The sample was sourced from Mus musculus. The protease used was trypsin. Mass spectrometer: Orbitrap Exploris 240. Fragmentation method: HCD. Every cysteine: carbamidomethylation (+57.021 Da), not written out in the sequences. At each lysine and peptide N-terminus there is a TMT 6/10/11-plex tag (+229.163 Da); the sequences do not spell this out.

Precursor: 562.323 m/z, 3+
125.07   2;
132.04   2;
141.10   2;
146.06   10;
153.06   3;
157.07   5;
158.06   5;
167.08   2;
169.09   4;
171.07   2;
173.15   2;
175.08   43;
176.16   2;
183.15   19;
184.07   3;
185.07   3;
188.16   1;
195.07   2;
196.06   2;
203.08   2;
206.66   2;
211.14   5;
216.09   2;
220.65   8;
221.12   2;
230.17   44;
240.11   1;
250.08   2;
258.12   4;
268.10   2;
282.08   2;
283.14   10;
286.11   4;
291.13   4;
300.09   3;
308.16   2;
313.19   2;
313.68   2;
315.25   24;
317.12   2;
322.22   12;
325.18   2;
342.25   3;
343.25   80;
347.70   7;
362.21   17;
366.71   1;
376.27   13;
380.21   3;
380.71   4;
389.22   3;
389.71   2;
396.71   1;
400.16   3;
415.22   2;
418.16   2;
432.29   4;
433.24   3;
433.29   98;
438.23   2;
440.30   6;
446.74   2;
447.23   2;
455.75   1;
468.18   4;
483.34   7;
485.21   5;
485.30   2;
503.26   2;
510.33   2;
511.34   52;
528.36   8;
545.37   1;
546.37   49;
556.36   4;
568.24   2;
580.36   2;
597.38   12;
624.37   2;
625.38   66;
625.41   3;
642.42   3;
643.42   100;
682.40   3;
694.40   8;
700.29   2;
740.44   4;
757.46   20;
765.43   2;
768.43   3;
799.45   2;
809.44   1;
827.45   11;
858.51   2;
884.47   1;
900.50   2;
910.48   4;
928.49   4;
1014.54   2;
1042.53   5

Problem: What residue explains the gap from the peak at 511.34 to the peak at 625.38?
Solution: Peak-to-peak difference 114.04; matches asparagine (N), residue mass 114.04.

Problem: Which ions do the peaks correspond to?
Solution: y1 +K = 376.27; y2 +G = 433.29; y3 +L = 546.37; y4 +P = 643.42; y4++ = 322.22; y5 +N = 757.46; y6 +T = 858.51; b1 +I = 343.25; b2 +P = 440.30; b3 +A = 511.34; b4 +N = 625.38; b5 +W[Oxidation] = 827.45; b6 +T = 928.49; b7 +N = 1042.53; y3-H2O = 528.36; y4-H2O = 625.41; y5-NH3 = 740.44; b5-H2O = 809.44; b6-H2O = 910.48; a1 = 315.25; a3 = 483.34; a4 = 597.38; a5 = 799.45; a6 = 900.50; a7 = 1014.54; int PA-CO = 141.10; int PA = 169.09; int PL-CO = 183.15; int PL = 211.14; int TN = 216.09; int PAN = 283.14; int NW[Oxidation] = 317.12; int NPL = 325.18; int NW[Oxidation]T-H2O = 400.16; int NW[Oxidation]T = 418.16; int PANW[Oxidation] = 485.21; int PANW[Oxidation]TN = 700.29; tag ion = 230.17

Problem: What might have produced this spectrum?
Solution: {"IPANW[Oxidation]TNPLGK": "very likely, 90%"}